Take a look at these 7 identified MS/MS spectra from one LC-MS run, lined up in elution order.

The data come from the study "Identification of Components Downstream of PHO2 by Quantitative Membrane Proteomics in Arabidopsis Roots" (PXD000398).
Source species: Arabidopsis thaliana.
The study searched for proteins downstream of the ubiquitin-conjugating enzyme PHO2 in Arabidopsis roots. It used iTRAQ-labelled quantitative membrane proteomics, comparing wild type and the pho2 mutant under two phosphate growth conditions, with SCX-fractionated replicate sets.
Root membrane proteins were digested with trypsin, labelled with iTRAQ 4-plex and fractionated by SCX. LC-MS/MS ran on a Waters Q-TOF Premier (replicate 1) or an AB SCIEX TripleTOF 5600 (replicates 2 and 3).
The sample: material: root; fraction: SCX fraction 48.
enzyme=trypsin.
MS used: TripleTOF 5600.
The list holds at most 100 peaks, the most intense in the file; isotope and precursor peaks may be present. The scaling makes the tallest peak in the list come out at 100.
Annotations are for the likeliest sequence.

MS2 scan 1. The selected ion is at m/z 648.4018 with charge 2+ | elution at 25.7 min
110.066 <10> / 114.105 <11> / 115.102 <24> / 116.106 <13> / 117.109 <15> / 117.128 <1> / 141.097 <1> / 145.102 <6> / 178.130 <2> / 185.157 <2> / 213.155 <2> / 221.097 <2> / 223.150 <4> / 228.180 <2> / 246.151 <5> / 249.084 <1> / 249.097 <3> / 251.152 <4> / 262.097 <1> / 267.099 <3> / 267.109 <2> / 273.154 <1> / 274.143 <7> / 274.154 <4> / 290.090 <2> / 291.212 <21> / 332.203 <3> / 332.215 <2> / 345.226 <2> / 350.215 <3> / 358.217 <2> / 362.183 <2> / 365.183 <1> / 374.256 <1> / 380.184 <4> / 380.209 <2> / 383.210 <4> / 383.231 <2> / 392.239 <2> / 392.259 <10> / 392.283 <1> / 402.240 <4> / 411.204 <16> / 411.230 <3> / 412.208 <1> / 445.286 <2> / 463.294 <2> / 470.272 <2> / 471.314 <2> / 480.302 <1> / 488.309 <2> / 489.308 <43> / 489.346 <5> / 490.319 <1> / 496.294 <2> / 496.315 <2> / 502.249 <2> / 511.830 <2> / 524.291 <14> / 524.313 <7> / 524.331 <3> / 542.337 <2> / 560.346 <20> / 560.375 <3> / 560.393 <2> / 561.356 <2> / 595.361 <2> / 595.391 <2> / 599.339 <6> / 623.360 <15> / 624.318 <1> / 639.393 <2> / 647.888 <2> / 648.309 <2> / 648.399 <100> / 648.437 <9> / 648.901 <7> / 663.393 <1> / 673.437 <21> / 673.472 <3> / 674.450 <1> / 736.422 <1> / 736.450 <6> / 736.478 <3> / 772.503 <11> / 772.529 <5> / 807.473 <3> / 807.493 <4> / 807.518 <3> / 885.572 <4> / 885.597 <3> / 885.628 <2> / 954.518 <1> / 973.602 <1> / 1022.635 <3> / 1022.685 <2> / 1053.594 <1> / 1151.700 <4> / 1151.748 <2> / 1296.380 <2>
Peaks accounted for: y1 at 291.212, y2 at 392.259, y3 at 489.308, y4 at 560.346, y5 at 673.437, y6 at 772.503, y7 at 885.597, y8 at 1022.635, y8²⁺ at 511.830, b1 at 274.154, b2 at 411.204, b3 at 524.291, b4 at 623.360, b5 at 736.450, b6 at 807.493, y2-H2O at 374.256, y4-H2O at 542.337, a1 at 246.151, a2 at 383.210, a3 at 496.294, a4 at 595.361, prec-H2O²⁺ at 639.393, prec²⁺ at 648.399, internal-HLV at 350.215, reporter at 114.105, reporter at 115.102, reporter at 116.106, reporter at 117.109, b2 iso1 at 412.208, prec²⁺ iso1 at 648.901
Candidate peptides:
1) (itraq4)-EHLVLAPTK(itraq4) (prob. 99%)
Elemental formula: C54[13C]6H102N14[15N]2O15

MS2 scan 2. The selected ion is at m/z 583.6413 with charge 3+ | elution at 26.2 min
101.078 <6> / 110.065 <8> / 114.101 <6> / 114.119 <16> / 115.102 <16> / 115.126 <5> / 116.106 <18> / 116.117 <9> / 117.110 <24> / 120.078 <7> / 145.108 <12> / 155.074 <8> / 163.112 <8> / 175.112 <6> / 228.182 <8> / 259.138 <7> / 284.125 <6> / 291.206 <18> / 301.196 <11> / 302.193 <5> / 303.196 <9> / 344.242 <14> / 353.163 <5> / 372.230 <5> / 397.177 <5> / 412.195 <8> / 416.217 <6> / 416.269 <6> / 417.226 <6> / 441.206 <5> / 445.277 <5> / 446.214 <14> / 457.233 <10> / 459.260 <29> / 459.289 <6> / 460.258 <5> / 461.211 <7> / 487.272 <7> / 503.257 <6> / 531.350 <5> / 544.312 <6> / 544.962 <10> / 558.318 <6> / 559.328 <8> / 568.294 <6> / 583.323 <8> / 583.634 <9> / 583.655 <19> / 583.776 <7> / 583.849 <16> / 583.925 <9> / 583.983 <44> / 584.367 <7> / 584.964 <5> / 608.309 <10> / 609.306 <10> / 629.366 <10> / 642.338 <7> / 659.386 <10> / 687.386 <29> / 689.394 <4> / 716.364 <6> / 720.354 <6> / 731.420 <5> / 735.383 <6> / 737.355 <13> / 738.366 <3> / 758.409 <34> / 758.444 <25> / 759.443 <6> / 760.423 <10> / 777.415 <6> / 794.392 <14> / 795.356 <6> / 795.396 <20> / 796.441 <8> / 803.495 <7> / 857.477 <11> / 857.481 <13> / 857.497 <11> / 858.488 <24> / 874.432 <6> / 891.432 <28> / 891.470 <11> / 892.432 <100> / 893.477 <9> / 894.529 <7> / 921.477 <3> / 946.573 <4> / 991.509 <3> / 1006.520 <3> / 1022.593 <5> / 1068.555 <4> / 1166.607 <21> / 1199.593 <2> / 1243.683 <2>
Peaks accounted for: y6 at 777.415, y7 at 892.432, y8 at 991.509, b4 at 559.328, b6 at 687.386, b7 at 758.409, b8 at 857.481, y7-H2O at 874.432, reporter at 114.101, reporter at 114.119, reporter at 115.102, reporter at 116.106, reporter at 116.117, reporter at 117.110
Candidate peptides:
1) (itraq4)-VEVSGAAVDSLDRMR (prob. 90%)
Elemental formula: C69[13C]3H125N22[15N]O25S

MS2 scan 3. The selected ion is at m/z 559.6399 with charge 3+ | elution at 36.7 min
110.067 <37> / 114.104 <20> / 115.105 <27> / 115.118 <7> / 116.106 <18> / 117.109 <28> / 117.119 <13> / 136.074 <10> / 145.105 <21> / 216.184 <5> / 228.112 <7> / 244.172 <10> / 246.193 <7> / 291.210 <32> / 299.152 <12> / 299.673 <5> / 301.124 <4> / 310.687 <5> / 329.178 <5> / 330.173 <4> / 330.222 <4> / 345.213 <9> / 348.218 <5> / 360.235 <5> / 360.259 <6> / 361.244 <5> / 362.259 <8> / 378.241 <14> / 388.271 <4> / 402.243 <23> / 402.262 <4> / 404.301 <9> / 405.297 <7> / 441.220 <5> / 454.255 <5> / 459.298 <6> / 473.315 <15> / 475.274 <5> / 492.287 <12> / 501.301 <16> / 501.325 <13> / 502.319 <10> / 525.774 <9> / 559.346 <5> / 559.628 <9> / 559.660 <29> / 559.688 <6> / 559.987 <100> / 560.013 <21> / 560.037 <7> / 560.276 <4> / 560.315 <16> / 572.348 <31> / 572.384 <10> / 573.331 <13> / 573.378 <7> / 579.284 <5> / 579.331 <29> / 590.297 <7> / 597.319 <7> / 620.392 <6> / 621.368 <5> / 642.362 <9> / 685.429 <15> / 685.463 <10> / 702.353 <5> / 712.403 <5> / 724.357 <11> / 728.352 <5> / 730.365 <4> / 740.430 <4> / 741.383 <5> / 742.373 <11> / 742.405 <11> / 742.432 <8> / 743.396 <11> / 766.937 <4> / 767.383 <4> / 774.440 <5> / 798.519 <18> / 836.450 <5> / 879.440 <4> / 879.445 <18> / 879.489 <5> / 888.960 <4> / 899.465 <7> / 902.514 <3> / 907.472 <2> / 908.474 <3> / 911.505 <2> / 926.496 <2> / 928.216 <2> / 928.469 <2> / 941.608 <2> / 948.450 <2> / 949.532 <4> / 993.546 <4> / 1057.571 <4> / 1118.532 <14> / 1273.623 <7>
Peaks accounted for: y1 at 291.210, y2 at 404.301, y4²⁺ at 310.687, y6 at 836.450, y7 at 949.532, y7²⁺ at 475.274, b4 at 597.319, b5 at 728.352, b7 at 928.469, y3-H2O at 501.325, prec³⁺ at 559.628, reporter at 114.104, reporter at 115.105, reporter at 115.118, reporter at 116.106, reporter at 117.109, reporter at 117.119
Candidate peptides:
1) (itraq4)-LSHDMLSETDIK(itraq4) (prob. 90%)
Elemental formula: C66[13C]6H121N17[15N]2O24S

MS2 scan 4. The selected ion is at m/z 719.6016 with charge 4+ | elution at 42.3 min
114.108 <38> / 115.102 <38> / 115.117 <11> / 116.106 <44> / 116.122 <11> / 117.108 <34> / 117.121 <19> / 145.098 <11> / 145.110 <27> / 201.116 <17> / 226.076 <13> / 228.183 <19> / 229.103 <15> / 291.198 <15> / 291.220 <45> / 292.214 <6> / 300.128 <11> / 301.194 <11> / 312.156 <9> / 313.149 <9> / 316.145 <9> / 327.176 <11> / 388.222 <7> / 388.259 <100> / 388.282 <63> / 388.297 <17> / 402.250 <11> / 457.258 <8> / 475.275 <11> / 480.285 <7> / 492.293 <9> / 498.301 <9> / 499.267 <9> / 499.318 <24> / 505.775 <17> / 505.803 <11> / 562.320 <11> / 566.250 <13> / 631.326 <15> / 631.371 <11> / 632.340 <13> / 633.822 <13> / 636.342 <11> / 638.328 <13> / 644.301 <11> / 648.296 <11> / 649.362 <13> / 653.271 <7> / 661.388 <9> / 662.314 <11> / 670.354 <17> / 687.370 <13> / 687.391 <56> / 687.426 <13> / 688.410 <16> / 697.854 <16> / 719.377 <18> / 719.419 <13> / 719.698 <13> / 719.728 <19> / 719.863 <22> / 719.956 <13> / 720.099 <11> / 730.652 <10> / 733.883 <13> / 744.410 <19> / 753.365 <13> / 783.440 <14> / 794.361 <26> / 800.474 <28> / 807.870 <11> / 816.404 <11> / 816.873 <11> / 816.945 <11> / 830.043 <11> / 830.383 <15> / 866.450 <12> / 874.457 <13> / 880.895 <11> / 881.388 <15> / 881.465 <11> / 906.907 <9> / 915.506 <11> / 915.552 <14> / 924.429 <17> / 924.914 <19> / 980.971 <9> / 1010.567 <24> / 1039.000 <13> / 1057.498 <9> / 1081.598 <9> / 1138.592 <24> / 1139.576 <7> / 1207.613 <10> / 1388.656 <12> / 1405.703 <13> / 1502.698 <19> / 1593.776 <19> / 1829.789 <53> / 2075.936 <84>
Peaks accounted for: y1 at 291.220, y5 at 687.391, y6 at 800.474, y7 at 915.506, y11²⁺ at 687.370, b6²⁺ at 505.775, b7 at 1138.592, b8²⁺ at 644.301, b9 at 1388.656, b10 at 1502.698, b12²⁺ at 880.895, b14²⁺ at 980.971, b15 at 2075.936, y5-NH3 at 670.354, y6-NH3 at 783.440, y8-H2O at 1010.567, y8-H2O²⁺ at 505.803, y15-H2O²⁺ at 924.429, y15-NH3²⁺ at 924.914, b11-NH3²⁺ at 807.870, b13-H2O at 1829.789, a3 at 480.285, internal-SYK(itraq4)D at 638.328, intact tag at 145.110, reporter at 114.108, reporter at 115.102, reporter at 115.117, reporter at 116.106, reporter at 116.122, reporter at 117.108, reporter at 117.121
Candidate peptides:
1) (itraq4)-ISYK(itraq4)DDQC(mmts)TNEESIDIGNQPK(itraq4) (prob. 99%)
Elemental formula: C112[13C]9H195N30[15N]3O43S2

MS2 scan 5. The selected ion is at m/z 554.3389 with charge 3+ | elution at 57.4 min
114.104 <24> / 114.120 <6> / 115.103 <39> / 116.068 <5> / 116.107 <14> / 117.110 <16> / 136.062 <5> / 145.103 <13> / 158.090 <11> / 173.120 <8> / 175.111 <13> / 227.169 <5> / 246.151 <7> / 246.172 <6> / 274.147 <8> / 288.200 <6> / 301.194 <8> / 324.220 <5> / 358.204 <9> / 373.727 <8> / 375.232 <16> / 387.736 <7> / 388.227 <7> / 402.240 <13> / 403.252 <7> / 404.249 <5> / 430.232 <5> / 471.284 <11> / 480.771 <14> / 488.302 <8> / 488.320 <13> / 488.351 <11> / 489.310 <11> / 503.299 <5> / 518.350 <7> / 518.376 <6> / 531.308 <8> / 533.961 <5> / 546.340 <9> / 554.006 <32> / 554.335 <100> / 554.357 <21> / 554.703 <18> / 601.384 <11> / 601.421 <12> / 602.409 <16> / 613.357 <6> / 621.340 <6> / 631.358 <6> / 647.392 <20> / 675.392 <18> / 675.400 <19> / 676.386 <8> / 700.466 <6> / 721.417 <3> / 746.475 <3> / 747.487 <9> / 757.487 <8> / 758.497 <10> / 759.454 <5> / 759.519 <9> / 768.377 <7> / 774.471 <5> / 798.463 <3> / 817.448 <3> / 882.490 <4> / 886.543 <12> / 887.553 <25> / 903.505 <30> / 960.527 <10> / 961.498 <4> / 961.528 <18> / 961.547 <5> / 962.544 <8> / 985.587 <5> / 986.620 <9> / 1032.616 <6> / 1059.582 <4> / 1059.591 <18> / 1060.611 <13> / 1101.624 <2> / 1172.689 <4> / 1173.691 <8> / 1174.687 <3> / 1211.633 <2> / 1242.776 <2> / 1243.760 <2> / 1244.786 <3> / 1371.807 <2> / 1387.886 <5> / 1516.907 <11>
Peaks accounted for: y2 at 288.200, y3 at 375.232, y4 at 488.320, y6 at 700.466, y7 at 757.487, y8 at 886.543, y9 at 985.587, b1 at 274.147, b2 at 546.340, b3 at 675.392, b4 at 774.471, b4²⁺ at 387.736, b5 at 903.505, b6 at 960.527, b6²⁺ at 480.771, b7 at 1059.591, b8 at 1172.689, y1-NH3 at 158.090, y3-NH3 at 358.204, y4-NH3 at 471.284, a2 at 518.350, a3 at 647.392, reporter at 114.104, reporter at 114.120, reporter at 115.103, reporter at 116.107, reporter at 117.110, y7 iso1 at 758.497, y8 iso1 at 887.553, b6 iso1 at 961.528, b8 iso1 at 1173.691, b8 iso2 at 1174.687
Candidate peptides:
1) (itraq4)-EK(itraq4)EVEGVLLSLR with an M+1 precursor (prob. 90%)
Elemental formula: C68[13C]6H130N18[15N]2O22

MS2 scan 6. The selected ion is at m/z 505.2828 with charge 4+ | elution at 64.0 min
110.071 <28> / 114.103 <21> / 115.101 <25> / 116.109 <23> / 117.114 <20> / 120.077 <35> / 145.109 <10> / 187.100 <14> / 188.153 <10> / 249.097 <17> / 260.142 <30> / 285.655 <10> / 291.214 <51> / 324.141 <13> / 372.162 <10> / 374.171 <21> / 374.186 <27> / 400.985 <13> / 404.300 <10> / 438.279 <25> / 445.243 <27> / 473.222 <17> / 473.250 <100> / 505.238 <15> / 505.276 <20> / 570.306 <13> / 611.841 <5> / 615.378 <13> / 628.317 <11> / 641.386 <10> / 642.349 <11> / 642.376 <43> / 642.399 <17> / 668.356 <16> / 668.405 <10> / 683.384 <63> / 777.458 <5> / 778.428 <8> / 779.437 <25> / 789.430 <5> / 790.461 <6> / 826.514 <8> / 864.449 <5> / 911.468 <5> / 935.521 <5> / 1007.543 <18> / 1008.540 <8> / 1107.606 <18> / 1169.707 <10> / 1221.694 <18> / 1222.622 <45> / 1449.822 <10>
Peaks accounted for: y1 at 291.214, y2 at 438.279, y4 at 642.376, y5 at 779.437, y8 at 1107.606, y9 at 1222.622, y10²⁺ at 668.356, b2 at 374.186, b3 at 473.250, b4 at 570.306, b5 at 683.384, b14²⁺ at 864.449, prec⁴⁺ at 505.276, immonium H at 110.071, intact tag at 145.109, reporter at 114.103, reporter at 115.101, reporter at 116.109, reporter at 117.114
Candidate peptides:
1) (itraq4)-DNVPLIDVTQHGFFK(itraq4) (prob. 99%)
Elemental formula: C88[13C]6H144N22[15N]2O25

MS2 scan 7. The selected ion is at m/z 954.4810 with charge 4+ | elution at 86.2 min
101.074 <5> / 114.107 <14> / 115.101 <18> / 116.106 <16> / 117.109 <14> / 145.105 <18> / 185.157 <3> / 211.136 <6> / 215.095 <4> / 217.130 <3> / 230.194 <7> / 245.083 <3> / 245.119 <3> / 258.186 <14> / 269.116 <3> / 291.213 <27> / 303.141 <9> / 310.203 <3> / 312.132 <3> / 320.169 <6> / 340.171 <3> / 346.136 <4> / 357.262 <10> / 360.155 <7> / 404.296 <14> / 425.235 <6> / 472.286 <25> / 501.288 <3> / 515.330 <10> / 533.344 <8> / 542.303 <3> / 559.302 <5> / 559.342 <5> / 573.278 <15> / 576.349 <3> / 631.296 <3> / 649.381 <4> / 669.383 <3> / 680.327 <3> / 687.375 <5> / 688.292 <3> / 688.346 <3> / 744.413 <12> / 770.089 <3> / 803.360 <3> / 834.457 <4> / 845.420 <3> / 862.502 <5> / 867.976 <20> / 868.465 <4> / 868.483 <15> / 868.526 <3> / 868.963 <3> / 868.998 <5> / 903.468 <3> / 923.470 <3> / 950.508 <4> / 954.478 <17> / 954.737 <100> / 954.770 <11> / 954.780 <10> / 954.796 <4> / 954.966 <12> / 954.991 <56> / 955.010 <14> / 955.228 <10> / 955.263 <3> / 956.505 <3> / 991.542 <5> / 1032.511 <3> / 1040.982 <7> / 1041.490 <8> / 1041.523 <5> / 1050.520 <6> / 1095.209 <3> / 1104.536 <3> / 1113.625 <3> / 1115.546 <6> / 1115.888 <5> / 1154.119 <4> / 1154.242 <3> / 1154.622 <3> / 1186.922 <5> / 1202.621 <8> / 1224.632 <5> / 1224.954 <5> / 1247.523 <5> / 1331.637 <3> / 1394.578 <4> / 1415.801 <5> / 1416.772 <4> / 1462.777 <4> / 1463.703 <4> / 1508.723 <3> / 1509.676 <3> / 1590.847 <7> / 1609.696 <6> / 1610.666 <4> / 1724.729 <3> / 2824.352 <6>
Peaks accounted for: y1 at 291.213, y2 at 404.296, y3 at 533.344, y6 at 862.502, y7 at 991.542, y11 at 1415.801, y13²⁺ at 867.976, y18²⁺ at 1154.119, b2 at 357.262, b3 at 472.286, b5 at 687.375, b6 at 834.457, b8 at 1050.520, b17²⁺ at 1040.982, b23 at 2824.352, y3-H2O at 515.330, y5-NH3 at 744.413, y19-H2O²⁺ at 1202.621, b7-H2O at 903.468, b8-H2O at 1032.511, a1 at 230.194, prec⁴⁺ at 954.478, internal-YR at 320.169, internal-PFD at 360.155, reporter at 114.107, reporter at 115.101, reporter at 116.106, reporter at 117.109, y13²⁺ iso1 at 868.483, b17²⁺ iso1 at 1041.490, y18²⁺ iso1 at 1154.622
Candidate peptides:
1) (itraq4)-LVDSQFSEVEDDGRPFDYRPLVDETLDEIK(itraq4) (prob. 99%)
Elemental formula: C163[13C]6H260N40[15N]2O58